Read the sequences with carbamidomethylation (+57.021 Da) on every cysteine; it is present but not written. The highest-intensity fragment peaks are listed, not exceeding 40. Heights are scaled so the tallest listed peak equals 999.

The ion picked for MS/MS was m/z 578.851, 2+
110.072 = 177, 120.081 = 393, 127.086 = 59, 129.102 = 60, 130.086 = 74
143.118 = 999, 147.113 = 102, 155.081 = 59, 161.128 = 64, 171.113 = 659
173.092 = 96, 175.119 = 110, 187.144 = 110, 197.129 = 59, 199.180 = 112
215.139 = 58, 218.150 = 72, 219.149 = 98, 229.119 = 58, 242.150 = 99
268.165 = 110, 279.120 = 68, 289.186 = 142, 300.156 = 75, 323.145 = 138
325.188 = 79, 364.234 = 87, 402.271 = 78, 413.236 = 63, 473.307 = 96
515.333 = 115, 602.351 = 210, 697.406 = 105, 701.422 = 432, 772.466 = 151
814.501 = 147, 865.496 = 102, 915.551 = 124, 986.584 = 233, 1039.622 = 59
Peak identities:
mz,ion
147.11,y1
218.15,y2
289.19,y3
402.27,y4
473.31,y5
602.35,y6
701.42,y7
814.50,y8
915.55,y9
986.58,y10
171.11,b2
242.15,b3
129.10,y1-H2O
130.09,y1-NH3
325.19,b4-H2O
143.12,a2
155.08,AT-H2O internal
173.09,AT internal
187.14,TL-CO internal
197.13,TL-H2O internal
215.14,TL internal
229.12,VE internal
300.16,VEA internal
413.24,LVEA internal
Best match: AVATLVEAIAAK - very strong, 99%
Modified residues: none | Matched intensity: 68% | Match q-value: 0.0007 | Protein match: Chaperonin GroEL 2 (groEL2, Q5N3T6) | Taxon: Synechococcus sp. | Neutral mass: 1155.687 Da | Order not fixed by the main ion series: A1-V2

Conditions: Sample species: Synechococcus elongatus PCC 7942 = FACHB-805. Experimental condition: strain: PCC 7942; material: cells; genotype: sucrose export strain (CscB-SPS); extract: streptavidin-enriched biotinylated proteins; comparison: ManS-APEX2 bait versus parent strain without fusion. For digestion, trypsin was used. The spectra were recorded on Q Exactive. Where isotope peaks gave a fragment's charge, it was converted to its singly charged m/z.